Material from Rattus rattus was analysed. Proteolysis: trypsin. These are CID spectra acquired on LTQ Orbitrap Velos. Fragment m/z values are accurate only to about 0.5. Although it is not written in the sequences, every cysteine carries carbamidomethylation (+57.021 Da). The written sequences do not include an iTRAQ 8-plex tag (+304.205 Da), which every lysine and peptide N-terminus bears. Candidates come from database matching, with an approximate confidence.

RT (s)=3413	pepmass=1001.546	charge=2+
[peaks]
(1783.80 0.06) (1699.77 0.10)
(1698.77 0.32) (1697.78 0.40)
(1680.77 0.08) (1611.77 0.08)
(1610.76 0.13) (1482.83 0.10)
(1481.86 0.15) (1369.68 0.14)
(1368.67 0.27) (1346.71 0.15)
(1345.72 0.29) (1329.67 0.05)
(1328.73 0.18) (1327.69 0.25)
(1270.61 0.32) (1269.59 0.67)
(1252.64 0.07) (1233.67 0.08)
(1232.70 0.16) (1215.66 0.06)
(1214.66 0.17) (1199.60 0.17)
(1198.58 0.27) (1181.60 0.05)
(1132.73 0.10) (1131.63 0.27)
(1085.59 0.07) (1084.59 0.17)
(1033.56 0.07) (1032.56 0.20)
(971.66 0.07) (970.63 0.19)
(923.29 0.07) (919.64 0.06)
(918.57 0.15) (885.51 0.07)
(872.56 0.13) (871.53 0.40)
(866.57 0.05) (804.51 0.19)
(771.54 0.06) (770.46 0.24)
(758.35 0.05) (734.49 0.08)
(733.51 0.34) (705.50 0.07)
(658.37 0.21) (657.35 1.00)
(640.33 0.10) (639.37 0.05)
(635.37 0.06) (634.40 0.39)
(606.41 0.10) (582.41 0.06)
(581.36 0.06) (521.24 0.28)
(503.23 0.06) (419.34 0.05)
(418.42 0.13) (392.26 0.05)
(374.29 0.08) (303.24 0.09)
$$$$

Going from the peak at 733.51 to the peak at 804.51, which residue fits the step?
The gap comes to 71.00. The residue that fits is alanine (A), residue mass 71.04.

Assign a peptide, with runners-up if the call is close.
SELVANNVTLPAGEQR [99%]

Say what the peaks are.
657.35 (y_6+), 1269.59 (y_12+), 871.53 (y_8+), 634.40 (b_3+), 733.51 (b_4+), 1270.61 (y_12+ 13C), 1345.72 (b_10+), 521.24 (b_2+), 1131.63 (b_8+), 1368.67 (y_13+), 1198.58 (y_11+), 1327.69 (b_10-H2O+), 770.46 (y_7+), 658.37 (y_6+ 13C), 1032.56 (b_7+), 970.63 (y_9+), 804.51 (b_5+), 1214.66 (b_9-H2O+), 1084.59 (y_10+), 1199.60 (y_11+ 13C), 1232.70 (b_9+), 1481.86 (y_14+), 918.57 (b_6+), 1346.71 (b_10+ 13C), 1369.68 (y_13+ 13C), 872.56 (y_8+ 13C), 1610.76 (y_15+), 1482.83 (y_14+ 13C), 1132.73 (b_8+ 13C), 606.41 (a_3+), 640.33 (y_6-NH3+), 303.24 (y_2+), 1611.77 (y_15+ 13C), 1233.67 (b_9+ 13C), 734.49 (b_4+ 13C), 971.66 (y_9+ 13C), 705.50 (a_4+), 1085.59 (y_10+ 13C), 1033.56 (b_7+ 13C), 1252.64 (y_12-NH3+), 771.54 (y_7+ 13C), 503.23 (b_2-H2O+), 919.64 (b_6+ 13C), 639.37 (y_6-H2O+), 392.26 (b_1+), 1181.60 (y_11-NH3+)

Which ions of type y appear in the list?
y2, y6, y7, y8, y9, y10, y11, y12, y13, y14 and y15.

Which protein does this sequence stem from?
Lamina-associated polypeptide 2, isoform beta (Tmpo, Q62733, Rattus norvegicus), residues 18 to 33.